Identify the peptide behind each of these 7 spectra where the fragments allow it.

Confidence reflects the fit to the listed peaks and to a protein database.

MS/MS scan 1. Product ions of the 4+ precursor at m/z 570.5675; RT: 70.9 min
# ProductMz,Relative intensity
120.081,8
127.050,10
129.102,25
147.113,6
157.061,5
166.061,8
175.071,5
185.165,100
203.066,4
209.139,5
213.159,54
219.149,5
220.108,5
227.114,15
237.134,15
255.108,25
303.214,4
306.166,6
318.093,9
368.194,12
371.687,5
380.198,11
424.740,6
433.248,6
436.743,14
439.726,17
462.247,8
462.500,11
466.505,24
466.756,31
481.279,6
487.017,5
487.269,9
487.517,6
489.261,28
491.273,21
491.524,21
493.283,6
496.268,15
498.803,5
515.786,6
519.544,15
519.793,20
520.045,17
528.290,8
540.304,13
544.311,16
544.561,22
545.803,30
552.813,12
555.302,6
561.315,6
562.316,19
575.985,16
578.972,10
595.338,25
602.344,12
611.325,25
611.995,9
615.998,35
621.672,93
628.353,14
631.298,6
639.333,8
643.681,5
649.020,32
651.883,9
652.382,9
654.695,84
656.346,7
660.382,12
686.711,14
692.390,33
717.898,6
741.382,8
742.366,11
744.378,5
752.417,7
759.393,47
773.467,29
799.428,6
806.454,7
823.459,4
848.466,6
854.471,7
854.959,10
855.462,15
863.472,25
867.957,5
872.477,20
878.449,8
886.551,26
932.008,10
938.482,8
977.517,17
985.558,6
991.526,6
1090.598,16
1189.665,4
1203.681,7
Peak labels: 147.113 [y1], 303.214 [y2], 977.517 [y7], 489.261 [y7^2], 1090.598 [y8], 545.803 [y8^2], 213.159 [b2], 1189.665 [b10], 595.338 [b10^2], 651.883 [b11^2], 867.957 [b14^2], 932.008 [b15^2], 621.672 [b15^3], 129.102 [y1-H2O], 528.290 [y4-NH3], 185.165 [a2], 652.382 [b11^2 M+1]
Rank 1: VLVHNVRELEILMM[Carbamidomethyl]QNRK (25%) or VLVHNVRELEILM[Carbamidomethyl]MQNRK (15%) or anything else (60%)
Too few site-determining ions to place the modification firmly.

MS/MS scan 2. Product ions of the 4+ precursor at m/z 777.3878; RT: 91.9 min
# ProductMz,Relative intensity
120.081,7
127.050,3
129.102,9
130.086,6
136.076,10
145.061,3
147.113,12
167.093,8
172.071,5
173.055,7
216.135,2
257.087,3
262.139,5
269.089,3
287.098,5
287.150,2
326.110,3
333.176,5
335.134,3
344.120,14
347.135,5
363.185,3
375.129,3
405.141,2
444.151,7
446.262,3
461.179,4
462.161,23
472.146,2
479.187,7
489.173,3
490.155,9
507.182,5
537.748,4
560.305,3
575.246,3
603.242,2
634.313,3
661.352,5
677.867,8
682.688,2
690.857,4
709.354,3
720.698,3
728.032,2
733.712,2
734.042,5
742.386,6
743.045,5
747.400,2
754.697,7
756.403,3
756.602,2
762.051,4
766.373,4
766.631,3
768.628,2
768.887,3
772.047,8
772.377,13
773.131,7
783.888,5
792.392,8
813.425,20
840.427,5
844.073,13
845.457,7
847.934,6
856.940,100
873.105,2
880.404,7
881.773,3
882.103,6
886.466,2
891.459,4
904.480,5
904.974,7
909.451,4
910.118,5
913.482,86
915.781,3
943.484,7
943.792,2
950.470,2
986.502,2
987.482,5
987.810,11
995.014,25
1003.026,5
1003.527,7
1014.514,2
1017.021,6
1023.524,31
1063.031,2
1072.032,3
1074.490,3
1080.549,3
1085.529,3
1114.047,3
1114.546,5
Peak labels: 147.113 [y1], 262.139 [y2], 363.185 [y3], 880.404 [y8], 1074.490 [y9], 537.748 [y9^2], 754.697 [y19^3], 845.457 [b7], 886.466 [b15^2], 943.484 [b16^2], 1017.021 [b17^2], 743.045 [b18^3], 762.051 [b19^3], 844.073 [b21^3], 881.773 [b22^3], 987.482 [b25^3], 129.102 [y1-H2O], 130.086 [y1-NH3], 287.150 [b2-NH3], 773.131 [precursor-NH3^4], 120.081 [immonium F], 882.103 [b22^3 M+1], 987.810 [b25^3 M+1]
Rank 1: FRLIAEDVQGRNVLC[Carbamidomethyl]NFH[Carbamidomethyl]GMDLTTDK (35%) or anything else (65%)

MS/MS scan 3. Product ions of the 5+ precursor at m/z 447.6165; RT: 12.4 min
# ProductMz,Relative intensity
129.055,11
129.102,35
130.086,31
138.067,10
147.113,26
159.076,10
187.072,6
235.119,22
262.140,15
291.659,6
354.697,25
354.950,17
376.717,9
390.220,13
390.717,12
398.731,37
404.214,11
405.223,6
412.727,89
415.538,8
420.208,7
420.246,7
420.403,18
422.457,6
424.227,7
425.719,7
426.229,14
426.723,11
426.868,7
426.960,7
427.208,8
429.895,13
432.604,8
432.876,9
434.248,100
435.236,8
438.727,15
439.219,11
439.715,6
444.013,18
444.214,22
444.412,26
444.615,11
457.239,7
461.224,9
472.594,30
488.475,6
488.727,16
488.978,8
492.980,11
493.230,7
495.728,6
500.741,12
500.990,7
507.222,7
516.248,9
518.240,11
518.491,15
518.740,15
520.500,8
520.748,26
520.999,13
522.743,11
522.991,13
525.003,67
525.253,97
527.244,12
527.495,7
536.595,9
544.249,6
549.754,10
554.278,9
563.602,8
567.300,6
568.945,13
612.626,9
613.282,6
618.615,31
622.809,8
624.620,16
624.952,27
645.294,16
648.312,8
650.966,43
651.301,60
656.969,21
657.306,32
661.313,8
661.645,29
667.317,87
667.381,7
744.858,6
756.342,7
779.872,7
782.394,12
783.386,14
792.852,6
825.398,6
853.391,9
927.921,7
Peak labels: 147.113 [y1], 262.140 [y2], 507.222 [y4], 457.239 [y7^2], 554.278 [y8^2], 622.809 [y9^2], 415.538 [y9^3], 779.872 [y13^2], 648.312 [y17^3], 667.317 [y18^3], 420.208 [y19^5], 235.119 [b2], 495.728 [b11^2], 129.102 [y1-H2O], 130.086 [y1-NH3], 444.013 [precursor-H2O^5], 444.214 [precursor-NH3^5], 444.412 [precursor-NH3^5 M+1], 444.615 [precursor-NH3^5 M+2]
Rank 1: HPGGRGNAGGEHH[Carbamidomethyl]HRINMDK (30%) or HPGGRGNAGGEHHH[Carbamidomethyl]RINMDK (5%) or anything else (65%)
Too few site-determining ions to place the modification firmly.

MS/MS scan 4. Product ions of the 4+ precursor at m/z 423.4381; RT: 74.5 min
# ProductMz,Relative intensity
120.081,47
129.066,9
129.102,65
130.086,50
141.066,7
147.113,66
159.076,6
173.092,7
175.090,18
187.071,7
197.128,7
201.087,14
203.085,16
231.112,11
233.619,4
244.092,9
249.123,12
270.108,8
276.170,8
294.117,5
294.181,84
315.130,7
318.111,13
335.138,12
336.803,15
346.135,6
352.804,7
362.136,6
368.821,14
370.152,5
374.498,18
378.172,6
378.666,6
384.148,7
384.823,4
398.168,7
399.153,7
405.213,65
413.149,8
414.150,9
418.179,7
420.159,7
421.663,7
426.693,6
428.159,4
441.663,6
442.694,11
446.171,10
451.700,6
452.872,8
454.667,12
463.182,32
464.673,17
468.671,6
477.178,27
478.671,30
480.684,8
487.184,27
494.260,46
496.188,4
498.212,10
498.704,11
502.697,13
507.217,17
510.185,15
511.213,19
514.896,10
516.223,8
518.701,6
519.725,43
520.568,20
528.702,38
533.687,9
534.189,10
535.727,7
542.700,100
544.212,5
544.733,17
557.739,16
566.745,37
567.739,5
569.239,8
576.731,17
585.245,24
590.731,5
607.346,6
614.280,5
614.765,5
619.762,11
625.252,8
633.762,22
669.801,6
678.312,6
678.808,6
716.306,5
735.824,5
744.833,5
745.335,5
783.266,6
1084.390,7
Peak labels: 147.113 [y1], 294.181 [y2], 494.260 [y4], 607.346 [y5], 451.700 [y7^2], 516.223 [y8^2], 566.745 [y9^2], 744.833 [y12^2], 203.085 [b2], 318.111 [b3], 446.171 [b4], 1084.390 [b9], 129.102 [y1-H2O], 130.086 [y1-NH3], 276.170 [y2-H2O], 405.213 [y3-H2O], 442.694 [y7-H2O^2], 507.217 [y8-H2O^2], 557.739 [y9-H2O^2], 614.280 [y10-H2O^2], 678.312 [y11-H2O^2], 678.808 [y11-NH3^2], 735.824 [y12-H2O^2], 428.159 [b4-H2O], 175.090 [a2], 315.130 [internal-ADQ], 120.081 [immonium F], 745.335 [y12^2 M+1]
Rank 1: MADQLTEEQIAEFK with a calcium ion in place of two protons (+37.947 Da); the site is not settled (90%)
Protein match: Calmodulin isoform X2 (LOC113505800, A0A7E5WV73) | Location: 1-14 | Protein's organism: Trichoplusia ni

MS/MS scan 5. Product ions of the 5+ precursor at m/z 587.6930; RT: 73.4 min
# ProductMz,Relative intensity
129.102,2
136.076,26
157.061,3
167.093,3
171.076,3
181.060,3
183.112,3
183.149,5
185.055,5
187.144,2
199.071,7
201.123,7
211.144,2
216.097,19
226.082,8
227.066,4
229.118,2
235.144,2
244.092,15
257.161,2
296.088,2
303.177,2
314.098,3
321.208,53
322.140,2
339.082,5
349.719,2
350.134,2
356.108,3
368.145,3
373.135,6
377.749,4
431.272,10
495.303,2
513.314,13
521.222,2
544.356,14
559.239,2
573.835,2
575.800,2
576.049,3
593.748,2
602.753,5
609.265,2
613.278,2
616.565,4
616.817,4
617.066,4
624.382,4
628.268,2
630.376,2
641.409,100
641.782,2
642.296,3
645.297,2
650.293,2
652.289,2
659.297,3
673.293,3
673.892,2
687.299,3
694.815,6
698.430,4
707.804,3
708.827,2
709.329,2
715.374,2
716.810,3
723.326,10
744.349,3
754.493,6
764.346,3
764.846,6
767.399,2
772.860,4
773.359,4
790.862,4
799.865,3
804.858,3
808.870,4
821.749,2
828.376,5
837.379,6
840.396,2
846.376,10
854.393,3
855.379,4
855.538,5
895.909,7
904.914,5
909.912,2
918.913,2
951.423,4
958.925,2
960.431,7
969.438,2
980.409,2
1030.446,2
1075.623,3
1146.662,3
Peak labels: 431.272 [y3], 544.356 [y4], 641.409 [y5], 321.208 [y5^2], 754.493 [y6], 377.749 [y6^2], 855.538 [y7], 1075.623 [y9], 1146.662 [y10], 573.835 [y10^2], 630.376 [y11^2], 673.892 [y12^2], 767.399 [y20^3], 821.749 [y21^3], 244.092 [b2], 373.135 [b3], 559.239 [b14^3], 958.925 [b17^2], 129.102 [y1-H2O], 624.382 [y5-NH3], 226.082 [b2-H2O], 227.066 [b2-NH3], 356.108 [b3-NH3], 216.097 [a2], 183.112 [internal-SL-H2O], 183.149 [internal-LP-CO], 201.123 [internal-SL], 211.144 [internal-LP], 229.118 [internal-EV], 322.140 [internal-GYT], 495.303 [internal-PLQR], 521.222 [internal-EEVY], 136.076 [immonium Y]
Rank 1: NEEVYGVHSTYDH[Carbamidomethyl]SLAGYTLPLQRK (35%) or NEEVYGVH[Carbamidomethyl]STYDHSLAGYTLPLQRK (30%) or NEEVYGVHSTYD[Carbamidomethyl]HSLAGYTLPLQRK (5%) or anything else (30%)
Too few site-determining ions to place the modification firmly.

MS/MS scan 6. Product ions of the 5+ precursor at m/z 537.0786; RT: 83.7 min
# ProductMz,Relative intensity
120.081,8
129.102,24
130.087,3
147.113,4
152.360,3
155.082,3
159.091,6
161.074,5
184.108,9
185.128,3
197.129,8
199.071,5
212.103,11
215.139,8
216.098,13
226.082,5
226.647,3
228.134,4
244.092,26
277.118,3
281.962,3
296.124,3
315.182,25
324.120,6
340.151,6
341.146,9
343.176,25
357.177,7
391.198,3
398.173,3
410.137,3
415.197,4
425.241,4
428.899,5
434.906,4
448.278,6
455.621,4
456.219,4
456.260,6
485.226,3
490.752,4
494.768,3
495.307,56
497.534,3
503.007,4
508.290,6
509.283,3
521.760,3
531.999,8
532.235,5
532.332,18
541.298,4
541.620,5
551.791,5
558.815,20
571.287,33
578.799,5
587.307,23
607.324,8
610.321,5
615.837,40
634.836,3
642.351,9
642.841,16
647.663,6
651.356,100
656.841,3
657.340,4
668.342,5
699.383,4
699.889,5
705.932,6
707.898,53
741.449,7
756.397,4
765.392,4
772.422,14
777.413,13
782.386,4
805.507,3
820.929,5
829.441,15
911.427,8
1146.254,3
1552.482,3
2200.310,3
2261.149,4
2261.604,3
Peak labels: 147.113 [y1], 508.290 [y8^2], 558.815 [y9^2], 615.837 [y10^2], 651.356 [y11^2], 707.898 [y12^2], 772.422 [y13^2], 829.441 [y14^2], 343.176 [b2], 456.260 [b3], 571.287 [b4], 668.342 [b5], 782.386 [b6], 911.427 [b7], 130.087 [y1-NH3], 607.324 [y10-NH3^2], 642.351 [y11-H2O^2], 642.841 [y11-NH3^2], 699.383 [y12-NH3^2], 820.929 [y14-NH3^2], 129.102 [a1], 315.182 [a2], 184.108 [internal-PN-CO], 185.128 [internal-IA], 212.103 [internal-PN], 216.098 [internal-NT], 226.082 [internal-NE-H2O], 228.134 [internal-IN], 244.092 [internal-NE], 341.146 [internal-PNE], 357.177 [internal-NEI], 415.197 [internal-WLD], 159.091 [immonium W], 699.889 [y12-NH3^2 M+1]
Rank 1: [Carbamidomethyl]-VWLDPNEINEIANTNSRQNIRK (75%) or anything else (25%)

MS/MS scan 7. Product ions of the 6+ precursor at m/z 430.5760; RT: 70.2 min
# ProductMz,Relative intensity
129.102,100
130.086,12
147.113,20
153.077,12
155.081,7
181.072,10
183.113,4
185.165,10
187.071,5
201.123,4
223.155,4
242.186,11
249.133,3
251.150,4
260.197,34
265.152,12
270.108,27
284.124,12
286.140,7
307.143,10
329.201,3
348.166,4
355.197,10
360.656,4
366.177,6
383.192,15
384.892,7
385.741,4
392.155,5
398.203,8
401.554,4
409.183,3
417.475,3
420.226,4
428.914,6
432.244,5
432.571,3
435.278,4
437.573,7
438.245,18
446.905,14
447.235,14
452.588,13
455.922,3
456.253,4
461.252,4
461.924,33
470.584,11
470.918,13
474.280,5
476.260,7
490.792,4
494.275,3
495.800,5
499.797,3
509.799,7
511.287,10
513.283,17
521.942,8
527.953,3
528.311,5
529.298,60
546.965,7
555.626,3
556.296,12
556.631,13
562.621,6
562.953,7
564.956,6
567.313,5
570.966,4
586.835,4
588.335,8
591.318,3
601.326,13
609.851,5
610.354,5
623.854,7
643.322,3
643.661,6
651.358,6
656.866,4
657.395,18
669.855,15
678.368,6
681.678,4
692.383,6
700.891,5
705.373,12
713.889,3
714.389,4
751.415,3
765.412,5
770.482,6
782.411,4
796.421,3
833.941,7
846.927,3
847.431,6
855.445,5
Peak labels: no ion series assigned
Rank 1: none found

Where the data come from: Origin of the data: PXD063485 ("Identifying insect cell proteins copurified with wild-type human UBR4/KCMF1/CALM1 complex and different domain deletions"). Sample origin: Trichoplusia ni. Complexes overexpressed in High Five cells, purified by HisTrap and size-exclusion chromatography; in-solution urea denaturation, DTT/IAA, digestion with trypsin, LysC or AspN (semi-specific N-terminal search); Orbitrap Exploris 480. Sample conditions: strain: High Five cells; material: purified recombinant human UBR4/KCMF1/CALM1 complex with copurified insect proteins; extract: HisTrap affinity and size-exclusion purification. Cleaved with trypsin. Mass spectrometer: Orbitrap Exploris 480. Fragmentation method: HCD.